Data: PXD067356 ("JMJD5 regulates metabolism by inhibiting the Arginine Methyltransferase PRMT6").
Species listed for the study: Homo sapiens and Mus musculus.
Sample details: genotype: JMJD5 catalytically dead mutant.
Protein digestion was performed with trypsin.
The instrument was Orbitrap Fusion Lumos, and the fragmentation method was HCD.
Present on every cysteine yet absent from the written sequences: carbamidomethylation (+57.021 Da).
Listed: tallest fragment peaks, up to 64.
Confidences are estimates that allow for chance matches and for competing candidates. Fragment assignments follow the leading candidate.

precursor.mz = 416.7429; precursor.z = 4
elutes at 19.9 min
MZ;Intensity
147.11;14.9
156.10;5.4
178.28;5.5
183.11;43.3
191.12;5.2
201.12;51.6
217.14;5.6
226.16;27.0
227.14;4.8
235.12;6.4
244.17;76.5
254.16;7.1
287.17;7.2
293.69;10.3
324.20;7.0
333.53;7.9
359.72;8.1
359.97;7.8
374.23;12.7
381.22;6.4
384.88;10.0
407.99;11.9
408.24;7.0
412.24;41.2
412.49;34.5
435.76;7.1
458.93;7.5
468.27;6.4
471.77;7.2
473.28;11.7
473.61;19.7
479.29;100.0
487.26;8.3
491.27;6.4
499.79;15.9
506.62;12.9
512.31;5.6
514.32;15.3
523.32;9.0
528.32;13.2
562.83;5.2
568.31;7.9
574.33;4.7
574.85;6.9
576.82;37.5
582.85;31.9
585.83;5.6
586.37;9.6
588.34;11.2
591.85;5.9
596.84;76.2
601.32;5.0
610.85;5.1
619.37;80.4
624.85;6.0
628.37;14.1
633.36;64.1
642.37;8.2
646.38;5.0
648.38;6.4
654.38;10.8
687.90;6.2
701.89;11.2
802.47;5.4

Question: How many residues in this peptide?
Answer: Its length is 14 residues.

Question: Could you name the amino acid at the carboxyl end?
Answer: K, that is, lysine.

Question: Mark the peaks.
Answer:
y1: 147.11
y3^2+: 191.12
a2: 201.12
y2-H2O: 226.16
y2-NH3: 227.14
int. HP: 235.12
y2: 244.17
int. PR: 254.16
y12^4+: 359.72
y12^4+ M+1: 359.97
y3: 381.22
parent-H2O^4+: 412.24
parent-NH3^4+: 412.49
b7-H2O^2+: 435.76
y12^3+: 479.29
b8-H2O^2+: 499.79
b13^3+: 506.62
y13^3+: 512.31
y9^2+: 523.32
b10-H2O^2+: 576.82
b10^2+: 585.83
y10^2+: 591.85
b5-H2O: 601.32
b11-H2O^2+: 633.36
b11^2+: 642.37
y6: 648.38
b12-H2O^2+: 701.89

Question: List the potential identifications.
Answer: EVPRHLRQPGIHPK 99%